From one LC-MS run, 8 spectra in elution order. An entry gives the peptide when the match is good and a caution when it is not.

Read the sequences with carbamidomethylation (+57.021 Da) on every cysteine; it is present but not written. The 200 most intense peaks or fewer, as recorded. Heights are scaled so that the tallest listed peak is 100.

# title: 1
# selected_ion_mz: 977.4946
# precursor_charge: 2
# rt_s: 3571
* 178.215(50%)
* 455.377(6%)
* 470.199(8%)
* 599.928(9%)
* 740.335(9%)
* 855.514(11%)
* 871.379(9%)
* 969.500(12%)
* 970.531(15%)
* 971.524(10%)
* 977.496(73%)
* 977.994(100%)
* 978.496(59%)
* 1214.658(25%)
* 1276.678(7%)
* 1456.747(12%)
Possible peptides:
* GSESHK[+114.0429]MIDLSGNPVLR, probability 90%
Molecular formula: C81H136N26O28S
Theoretical neutral mass: 1952.9738 Da
Mass error: +0.4 ppm
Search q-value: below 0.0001
Precursor neutral mass: 1952.975 Da
Order taken from the database: G1-K6, L10-R17
Fragment matches:
parent^2 13C	977.994
parent^2	977.496
parent^2 13C2	978.496
y11	1214.658
y9	970.531
y8	855.514
b7	871.379
b6	740.335

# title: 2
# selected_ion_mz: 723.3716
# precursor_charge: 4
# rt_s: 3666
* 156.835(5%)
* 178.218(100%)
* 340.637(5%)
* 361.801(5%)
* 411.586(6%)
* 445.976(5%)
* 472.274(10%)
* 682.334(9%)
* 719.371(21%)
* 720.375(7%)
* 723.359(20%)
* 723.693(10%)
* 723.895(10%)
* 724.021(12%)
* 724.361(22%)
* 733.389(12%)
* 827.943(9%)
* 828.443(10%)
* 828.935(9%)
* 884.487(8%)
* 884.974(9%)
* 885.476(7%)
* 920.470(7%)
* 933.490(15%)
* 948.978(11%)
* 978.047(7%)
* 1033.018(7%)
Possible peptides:
* MSHGVGLQQNALK[+114.0429]SSPHASLGGFPVEK, probability 90%
Molecular formula: C125H200N38O39S
Theoretical neutral mass: 2889.4556 Da
Mass error: +0.6 ppm
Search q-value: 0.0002
Precursor neutral mass: 2889.457 Da
Order taken from the database: S2-L7, Q8-A11, K13-A18, S19-L20, G21-F23, P24-K27
Fragment matches:
y9	933.490
y7	733.389
y15^2 13C	828.443
y4	472.274
b7	682.334
y15^2	827.943
y16^2	884.487
y26^3	920.470

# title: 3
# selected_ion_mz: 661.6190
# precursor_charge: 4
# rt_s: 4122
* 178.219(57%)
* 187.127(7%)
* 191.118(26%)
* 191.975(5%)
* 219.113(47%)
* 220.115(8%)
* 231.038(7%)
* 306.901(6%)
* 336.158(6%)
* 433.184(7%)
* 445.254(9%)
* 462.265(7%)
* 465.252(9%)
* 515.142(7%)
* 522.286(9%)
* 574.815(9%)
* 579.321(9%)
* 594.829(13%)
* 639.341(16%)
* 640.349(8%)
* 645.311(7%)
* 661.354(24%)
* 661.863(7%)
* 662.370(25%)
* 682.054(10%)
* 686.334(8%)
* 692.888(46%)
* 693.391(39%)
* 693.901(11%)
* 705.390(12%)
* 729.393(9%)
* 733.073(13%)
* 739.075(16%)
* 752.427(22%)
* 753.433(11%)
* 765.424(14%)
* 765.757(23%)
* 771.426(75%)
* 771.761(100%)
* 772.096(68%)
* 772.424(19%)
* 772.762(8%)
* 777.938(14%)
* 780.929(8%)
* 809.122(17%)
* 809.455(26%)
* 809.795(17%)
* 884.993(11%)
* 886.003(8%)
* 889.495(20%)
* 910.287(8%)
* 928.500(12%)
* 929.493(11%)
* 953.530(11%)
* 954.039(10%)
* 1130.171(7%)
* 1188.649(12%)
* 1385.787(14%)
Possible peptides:
* FALPTAHHTLGLPVGK[+114.0429]HIYLSTR, probability 99%
Molecular formula: C122H191N35O31
Theoretical neutral mass: 2642.4445 Da
Mass error: +0.9 ppm
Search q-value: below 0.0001
Precursor neutral mass: 2642.447 Da
Order taken from the database: F1-A2, A6-H7, T9-L10, G11-L12, P13-V14, G15-K16, Y19-R23
Fragment matches:
y20^3 13C	771.761
y20^3	771.426
y20^3 13C2	772.096
b2	219.113
y11^2	692.888
y11^2 13C	693.391
a2	191.118
y21^3 13C	809.455
y6	752.427
y7	889.495
y20^3 13C3	772.424
y21^3	809.122
y21^3 13C2	809.795
y19^3	739.075
y5	639.341
y13^2	777.938
y9^2	594.829
y9	1188.649
y18^3	705.390
y6 13C	753.433
y15^2	884.993
y16^2	953.530
y16^2 13C	954.039
y7^2	445.254
y5 13C	640.349
b2 13C	220.115
y11^3	462.265
PTAHHT internal	645.311

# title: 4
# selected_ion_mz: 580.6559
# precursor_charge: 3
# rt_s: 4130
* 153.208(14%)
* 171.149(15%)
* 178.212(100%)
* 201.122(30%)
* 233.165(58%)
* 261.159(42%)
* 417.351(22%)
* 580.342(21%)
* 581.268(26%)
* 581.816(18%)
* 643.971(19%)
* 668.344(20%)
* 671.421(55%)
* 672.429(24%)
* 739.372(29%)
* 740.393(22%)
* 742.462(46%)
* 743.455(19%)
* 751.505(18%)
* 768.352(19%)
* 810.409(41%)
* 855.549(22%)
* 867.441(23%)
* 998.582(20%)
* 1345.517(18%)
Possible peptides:
* FLVVTQK[+114.0429]AAFTCIK, probability 90%
Molecular formula: C80H130N20O21S
Theoretical neutral mass: 1738.9440 Da
Mass error: +1.1 ppm
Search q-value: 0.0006
Precursor neutral mass: 1738.946 Da
Order taken from the database: F1-L2, V3-K7, F10-K14
Fragment matches:
a2	233.165
b2	261.159
y7	810.409
y6	739.372
y12^2	740.393
y5	668.344

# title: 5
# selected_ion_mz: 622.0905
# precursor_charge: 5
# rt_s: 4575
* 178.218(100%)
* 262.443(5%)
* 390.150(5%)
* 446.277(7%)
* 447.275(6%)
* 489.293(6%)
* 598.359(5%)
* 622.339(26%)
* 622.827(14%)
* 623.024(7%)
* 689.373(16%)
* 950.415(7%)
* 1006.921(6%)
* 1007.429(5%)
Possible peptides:
* WLHCDACEDVCDKPLLYEIGWGK[+114.0429]K, probability 50%
* WLHCDACEDVCDKPLLYEIGWGKK[+114.0429], probability 10%
The peaks do not settle the modification site.
Precursor neutral mass: 3105.416 Da
Fragment matches (best match):
y5	689.373
y3	446.277
b16^2	1006.921
b16^2 13C	1007.429

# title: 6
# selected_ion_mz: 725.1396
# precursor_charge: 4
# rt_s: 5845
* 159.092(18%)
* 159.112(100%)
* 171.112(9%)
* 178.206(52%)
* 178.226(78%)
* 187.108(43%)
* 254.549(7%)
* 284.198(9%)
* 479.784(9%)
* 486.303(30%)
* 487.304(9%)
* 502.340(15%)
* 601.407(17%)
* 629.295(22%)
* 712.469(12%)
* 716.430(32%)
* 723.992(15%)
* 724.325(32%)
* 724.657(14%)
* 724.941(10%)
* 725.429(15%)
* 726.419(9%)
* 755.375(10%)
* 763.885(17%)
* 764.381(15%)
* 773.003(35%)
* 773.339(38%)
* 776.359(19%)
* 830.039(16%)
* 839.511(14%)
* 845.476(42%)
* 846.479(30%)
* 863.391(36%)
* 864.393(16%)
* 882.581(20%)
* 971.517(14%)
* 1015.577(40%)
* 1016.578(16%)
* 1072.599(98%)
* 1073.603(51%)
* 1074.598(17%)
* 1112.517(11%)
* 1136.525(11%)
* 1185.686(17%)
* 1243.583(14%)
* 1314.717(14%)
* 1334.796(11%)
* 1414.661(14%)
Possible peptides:
* SVIGLMDIKPVDWEEIGGLEDVK[+114.0429]LK, probability 90%
Molecular formula: C130H213N31O41S
Theoretical neutral mass: 2896.5256 Da
Mass error: +1.3 ppm
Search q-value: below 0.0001
Precursor neutral mass: 2896.529 Da
Order taken from the database: S1-V2, I3-E14, K23-K25
Fragment matches:
a2	159.112
y9	1072.599
y9 13C	1073.603
b2	187.108
y6	845.476
y8	1015.577
y5	716.430
y6 13C	846.479
imm(W)	159.092
y10	1185.686
y9 13C2	1074.598
y4	601.407
y8 13C	1016.578
y3	502.340
y11	1314.717
y7^2	479.784
IG internal	171.112
IGL internal	284.198

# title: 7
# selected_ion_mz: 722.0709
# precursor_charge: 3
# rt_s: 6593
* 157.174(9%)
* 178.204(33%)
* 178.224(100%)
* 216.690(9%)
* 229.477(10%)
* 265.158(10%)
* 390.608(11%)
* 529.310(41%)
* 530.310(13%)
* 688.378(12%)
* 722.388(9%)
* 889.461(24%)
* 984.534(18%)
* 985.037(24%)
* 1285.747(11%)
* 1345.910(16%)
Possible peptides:
* VPSALVTLHMLLCSIPLSGR, probability 60%
Precursor neutral mass: 2163.191 Da
Fragment matches:
y5	529.310
y8	889.461
y18^2 13C	985.037
y18^2	984.534
y5 13C	530.310
y5^2	265.158

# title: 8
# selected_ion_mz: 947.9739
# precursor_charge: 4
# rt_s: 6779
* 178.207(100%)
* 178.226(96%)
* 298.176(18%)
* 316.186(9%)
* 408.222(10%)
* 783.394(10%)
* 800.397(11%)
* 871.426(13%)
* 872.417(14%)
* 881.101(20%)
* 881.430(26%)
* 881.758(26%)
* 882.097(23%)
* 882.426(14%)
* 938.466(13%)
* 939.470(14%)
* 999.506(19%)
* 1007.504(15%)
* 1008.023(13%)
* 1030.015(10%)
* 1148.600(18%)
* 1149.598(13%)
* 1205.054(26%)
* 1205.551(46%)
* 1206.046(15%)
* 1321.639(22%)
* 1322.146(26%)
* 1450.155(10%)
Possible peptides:
* YLLQYQEPIPCEQLVTALCDIK[+114.0429]QAYTQFGGK, probability 60%
Precursor neutral mass: 3787.866 Da
Fragment matches:
y22^3 13C2	881.758
y22^3 13C	881.430
y22^3 13C3	882.097
y22^3	881.101
y9	999.506
b9	1148.600
y17^2	1007.504
b7 13C	939.470
b9 13C	1149.598
b7	938.466
y8	871.426
y7	800.397
y4	408.222

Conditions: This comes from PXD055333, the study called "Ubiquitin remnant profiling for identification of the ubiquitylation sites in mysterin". The sample is from Homo sapiens. The protein sample was treated with trypsin for digestion. Instrument = Orbitrap Fusion Lumos; fragmentation = HCD.